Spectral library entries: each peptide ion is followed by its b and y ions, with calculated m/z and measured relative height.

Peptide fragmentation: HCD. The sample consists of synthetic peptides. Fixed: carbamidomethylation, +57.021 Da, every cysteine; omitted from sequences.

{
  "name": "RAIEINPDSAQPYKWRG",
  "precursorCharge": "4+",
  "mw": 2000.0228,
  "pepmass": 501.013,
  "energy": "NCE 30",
  "ions": [[232.140, 2, "y2"], [341.230, 22, "b3"], [403.719, 10, "y6(2+)"], [418.220, 8, "y3"], [435.551, 54, "y11(3+)"], [470.272, 100, "b4"], [503.267, 3, "y8(2+)"], [546.315, 7, "y4"], [546.783, 25, "y9(2+)"], [583.356, 49, "b5"], [604.296, 30, "y10(2+)"], [652.823, 89, "y11(2+)"], [697.399, 27, "b6"], [709.378, 4, "y5"], [709.844, 6, "y12(2+)"], [806.431, 44, "y6"], [934.489, 5, "y7"], [1092.558, 4, "y9"]]
}

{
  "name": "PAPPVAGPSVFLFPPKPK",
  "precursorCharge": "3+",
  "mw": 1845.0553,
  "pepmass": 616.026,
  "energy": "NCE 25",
  "ions": [[147.113, 3, "y1"], [169.097, 34, "b2"], [244.166, 11, "y2"], [266.150, 5, "b3"], [283.687, 19, "y5(2+)"], [357.221, 17, "y6(2+)"], [413.763, 3, "y7(2+)"], [462.271, 4, "b5"], [469.313, 11, "y4"], [487.297, 13, "y8(2+)"], [533.308, 8, "b6"], [566.366, 100, "y5"], [590.330, 9, "b7"], [628.874, 3, "y11(2+)"], [657.384, 6, "y12(2+)"], [692.903, 6, "y13(2+)"], [713.434, 49, "y6"], [774.414, 6, "b9"], [790.964, 39, "y15(2+)"], [826.519, 18, "y7"], [839.490, 82, "y16(2+)"], [873.483, 19, "b10"], [875.009, 9, "y17(2+)"], [973.587, 12, "y8"], [1020.551, 16, "b11"], [1133.635, 10, "b12"], [1280.704, 4, "b13"]]
}

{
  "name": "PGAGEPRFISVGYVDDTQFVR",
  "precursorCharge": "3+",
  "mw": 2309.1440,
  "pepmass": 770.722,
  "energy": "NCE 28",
  "ions": [[155.081, 19, "b2"], [175.119, 14, "y1"], [226.119, 15, "b3"], [274.187, 4, "y2"], [283.140, 8, "b4"], [412.183, 20, "b5"], [421.256, 8, "y3"], [463.248, 16, "b9(2+)"], [490.246, 3, "y8(2+)"], [506.764, 22, "b10(2+)"], [549.314, 12, "y4"], [556.298, 18, "b11(2+)"], [571.777, 3, "y9(2+)"], [584.809, 43, "b12(2+)"], [649.822, 4, "y11(2+)"], [650.362, 25, "y5"], [666.341, 33, "b13(2+)"], [715.875, 13, "b14(2+)"], [765.389, 46, "y6"], [773.388, 10, "b15(2+)"], [812.405, 3, "b8"], [880.416, 100, "y7"], [881.426, 36, "b17(2+)"], [925.489, 13, "b9"], [949.992, 35, "y16(2+)"], [979.484, 47, "y8"], [1012.521, 14, "b10"], [1014.513, 4, "y17(2+)"], [1043.024, 16, "y18(2+)"], [1078.542, 15, "y19(2+)"], [1107.053, 44, "y20(2+)"], [1111.589, 10, "b11"], [1142.548, 12, "y9"], [1168.611, 22, "b12"], [1199.569, 34, "y10"], [1331.674, 17, "b13"]]
}